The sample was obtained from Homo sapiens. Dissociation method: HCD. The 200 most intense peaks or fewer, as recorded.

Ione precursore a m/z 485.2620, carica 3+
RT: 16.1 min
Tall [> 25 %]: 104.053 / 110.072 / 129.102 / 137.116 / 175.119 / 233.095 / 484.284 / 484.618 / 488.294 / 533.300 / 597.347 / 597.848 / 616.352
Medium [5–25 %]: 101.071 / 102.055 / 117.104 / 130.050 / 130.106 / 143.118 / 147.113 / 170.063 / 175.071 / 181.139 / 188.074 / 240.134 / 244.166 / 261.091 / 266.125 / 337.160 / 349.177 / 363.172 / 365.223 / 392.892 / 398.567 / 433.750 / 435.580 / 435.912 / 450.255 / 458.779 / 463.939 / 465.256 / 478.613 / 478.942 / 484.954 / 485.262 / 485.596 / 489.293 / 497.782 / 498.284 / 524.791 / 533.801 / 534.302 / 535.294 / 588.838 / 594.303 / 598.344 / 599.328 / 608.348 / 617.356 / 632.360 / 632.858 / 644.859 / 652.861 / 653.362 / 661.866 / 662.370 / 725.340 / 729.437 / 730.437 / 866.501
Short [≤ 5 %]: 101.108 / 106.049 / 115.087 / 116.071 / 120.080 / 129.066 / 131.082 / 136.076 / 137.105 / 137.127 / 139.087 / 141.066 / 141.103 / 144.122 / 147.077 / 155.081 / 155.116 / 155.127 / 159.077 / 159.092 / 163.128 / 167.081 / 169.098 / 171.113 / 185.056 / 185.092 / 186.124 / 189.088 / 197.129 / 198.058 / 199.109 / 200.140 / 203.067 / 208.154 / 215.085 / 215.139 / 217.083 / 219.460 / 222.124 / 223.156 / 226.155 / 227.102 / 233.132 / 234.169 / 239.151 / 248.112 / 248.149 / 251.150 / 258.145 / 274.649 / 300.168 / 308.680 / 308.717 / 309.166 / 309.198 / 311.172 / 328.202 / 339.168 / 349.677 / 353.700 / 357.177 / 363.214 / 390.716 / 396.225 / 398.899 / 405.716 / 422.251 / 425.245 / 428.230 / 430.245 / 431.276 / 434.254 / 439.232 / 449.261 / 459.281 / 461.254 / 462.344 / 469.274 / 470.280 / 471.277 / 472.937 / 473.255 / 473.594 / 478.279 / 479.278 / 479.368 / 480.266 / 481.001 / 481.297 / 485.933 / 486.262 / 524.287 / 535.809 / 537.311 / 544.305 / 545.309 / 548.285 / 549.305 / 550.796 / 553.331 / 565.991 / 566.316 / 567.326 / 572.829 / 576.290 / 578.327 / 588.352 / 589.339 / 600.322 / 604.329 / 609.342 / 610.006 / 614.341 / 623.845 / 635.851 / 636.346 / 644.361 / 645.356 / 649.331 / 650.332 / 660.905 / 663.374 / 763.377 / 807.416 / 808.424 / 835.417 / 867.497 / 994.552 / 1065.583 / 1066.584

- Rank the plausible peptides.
    MEKAGAHLQGGAKR (confidence 0.99)

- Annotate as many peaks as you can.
  - 101.071: imm(Q)
- 101.108: imm(K)
- 102.055: imm(E)
- 104.053: imm(M)
- 110.072: imm(H)
- 129.066: int. AG
- 175.119: y1
- 200.140: int. KA
- 223.156: int. HL-CO
- 233.095: a2
- 240.134: int. EK-H2O
- 251.150: int. HL
- 258.145: int. EK
- 261.091: b2
- 266.125: int. GAH
- 300.168: y6-NH3²⁺
- 308.680: y6²⁺
- 337.160: int. AGAH
- 363.172: b7²⁺
- 365.223: y7²⁺
- 398.567: y12³⁺
- 398.899: y12³⁺+i
- 431.276: y4
- 433.750: y8²⁺
- 434.254: y8²⁺+i
- 469.274: y9²⁺
- 485.262: p³⁺
- 485.596: p³⁺+i
- 485.933: p³⁺+2i
- 488.294: y5
- 489.293: y5+i
- 497.782: y10²⁺
- 498.284: y10²⁺+i
- 524.791: y11-NH3²⁺
- 533.300: y11²⁺
- 533.801: y11²⁺+i
- 534.302: y11²⁺+2i
- 576.290: b12²⁺
- 588.838: y12-NH3²⁺
- 589.339: y12-NH3²⁺+i
- 597.347: y12²⁺
- 597.848: y12²⁺+i
- 599.328: y6-NH3
- 616.352: y6
- 617.356: y6+i
- 652.861: y13-H2O²⁺
- 653.362: y13-H2O²⁺+i
- 661.866: y13²⁺
- 662.370: y13²⁺+i
- 725.340: b7
- 729.437: y7
- 730.437: y7+i
- 866.501: y8
- 867.497: y8+i
- 994.552: y10
- 1065.583: y11
- 1066.584: y11+i